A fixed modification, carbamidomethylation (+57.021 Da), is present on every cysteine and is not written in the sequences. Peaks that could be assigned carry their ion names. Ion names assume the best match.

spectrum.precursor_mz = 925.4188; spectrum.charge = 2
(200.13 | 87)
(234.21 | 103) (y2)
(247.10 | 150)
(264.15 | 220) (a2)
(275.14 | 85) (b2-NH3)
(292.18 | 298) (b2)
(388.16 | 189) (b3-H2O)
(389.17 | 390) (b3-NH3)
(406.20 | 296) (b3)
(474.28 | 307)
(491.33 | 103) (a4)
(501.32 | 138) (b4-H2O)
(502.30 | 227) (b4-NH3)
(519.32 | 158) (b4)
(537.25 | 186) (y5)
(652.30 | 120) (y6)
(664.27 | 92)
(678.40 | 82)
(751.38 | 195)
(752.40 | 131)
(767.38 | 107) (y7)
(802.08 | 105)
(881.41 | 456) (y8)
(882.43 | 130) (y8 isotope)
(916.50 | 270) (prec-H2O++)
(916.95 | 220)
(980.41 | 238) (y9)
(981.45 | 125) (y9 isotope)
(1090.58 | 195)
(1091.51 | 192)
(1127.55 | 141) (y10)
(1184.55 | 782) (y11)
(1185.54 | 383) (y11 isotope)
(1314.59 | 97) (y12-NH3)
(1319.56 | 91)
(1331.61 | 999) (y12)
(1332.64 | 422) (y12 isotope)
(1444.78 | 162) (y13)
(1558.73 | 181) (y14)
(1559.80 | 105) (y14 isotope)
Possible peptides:
#1 QYNIFGFVNDDTSDSK 0.99
Chemical formula: C81H116N20O30
Theoretical neutral mass: 1848.8166 Da
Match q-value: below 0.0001
Protein match: GTP cyclohydrolase III (gch3, A9A632)
Location: 114-129
Species: Nitrosopumilus maritimus
Neutral mass: 1848.823 Da
Order not shown by the fragments: Q1-Y2, T12-D14, S15-K16

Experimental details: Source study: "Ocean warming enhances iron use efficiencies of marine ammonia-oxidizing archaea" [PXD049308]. The sample was obtained from Nitrosopumilus maritimus SCM1. Mid-exponential cells; proteins extracted by modified bead-beating method, trypsin digested; LC-MS/MS on Dionex nanoLC coupled to Thermo Orbitrap Fusion. Enzymatic digestion was performed using trypsin. Data acquired on Orbitrap Fusion. Fragment m/z values are accurate only to about 0.5.